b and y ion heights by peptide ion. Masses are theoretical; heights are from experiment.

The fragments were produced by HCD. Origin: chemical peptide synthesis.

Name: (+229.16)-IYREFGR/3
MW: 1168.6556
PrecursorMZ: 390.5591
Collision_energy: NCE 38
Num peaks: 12
175.119 96 y(1)
232.140 49 y(2)
331.713 24 b(3)²⁺
332.680 6 y(5)²⁺
343.254 100 b(1)
379.209 77 y(3)
396.234 20 b(4)²⁺
414.212 31 y(6)²⁺
469.768 6 b(5)²⁺
506.318 28 b(2)
508.251 63 y(4)
827.416 2 y(6)

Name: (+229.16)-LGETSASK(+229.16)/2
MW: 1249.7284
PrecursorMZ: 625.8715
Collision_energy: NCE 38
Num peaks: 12
343.254 68 b(1)
376.276 61 y(1)
400.276 29 b(2)
463.308 56 y(2)
529.318 76 b(3)
534.345 63 y(3)
621.377 42 y(4)
630.366 24 b(4)
717.398 51 b(5)
722.425 38 y(5)
788.435 32 b(6)
908.489 100 y(7)

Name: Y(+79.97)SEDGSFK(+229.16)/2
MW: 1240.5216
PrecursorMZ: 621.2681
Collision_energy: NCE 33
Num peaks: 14
331.069 53 b(2)
376.276 91 y(1)
456.237 2 y(6)²⁺
460.112 9 b(3)
499.753 3 y(7)²⁺
523.344 100 y(2)
575.138 9 b(4)
610.376 44 y(3)
632.160 3 b(5)
667.398 97 y(4)
719.192 2 b(6)
782.425 82 y(5)
911.467 18 y(6)
998.499 2 y(7)